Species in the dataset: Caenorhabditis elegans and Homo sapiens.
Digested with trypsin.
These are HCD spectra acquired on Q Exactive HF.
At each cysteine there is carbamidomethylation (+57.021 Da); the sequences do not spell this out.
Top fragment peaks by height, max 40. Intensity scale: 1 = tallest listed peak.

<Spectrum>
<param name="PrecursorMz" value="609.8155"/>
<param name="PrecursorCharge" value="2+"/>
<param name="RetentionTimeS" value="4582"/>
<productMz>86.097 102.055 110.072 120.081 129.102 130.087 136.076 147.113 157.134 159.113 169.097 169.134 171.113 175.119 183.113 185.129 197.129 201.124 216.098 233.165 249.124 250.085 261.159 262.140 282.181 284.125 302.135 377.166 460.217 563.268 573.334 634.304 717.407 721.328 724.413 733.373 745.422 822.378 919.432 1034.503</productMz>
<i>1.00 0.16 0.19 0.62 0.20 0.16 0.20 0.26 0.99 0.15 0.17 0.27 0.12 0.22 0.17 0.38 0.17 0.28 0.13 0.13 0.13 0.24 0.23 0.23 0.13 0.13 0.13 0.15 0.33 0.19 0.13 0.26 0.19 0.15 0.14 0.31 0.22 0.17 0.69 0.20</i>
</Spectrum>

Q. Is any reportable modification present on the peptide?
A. None to report.

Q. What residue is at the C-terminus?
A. That is lysine (K).

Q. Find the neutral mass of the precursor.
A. The calculation (m/z − 1.00728) × 2 returns 1217.616 Da.

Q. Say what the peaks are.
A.
147.113,y1+
262.140,y2+
377.166,y3+
563.268,y5+
634.304,y6+
733.373,y7+
1034.503,y10+
185.129,b2+
129.102,y1-H2O+
130.087,y1-NH3+
157.134,a2+
284.125,DSV-H2O internal
302.135,DSV internal
86.097,Imm-L/I

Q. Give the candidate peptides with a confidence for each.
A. AIDSVVASVDDK (99%)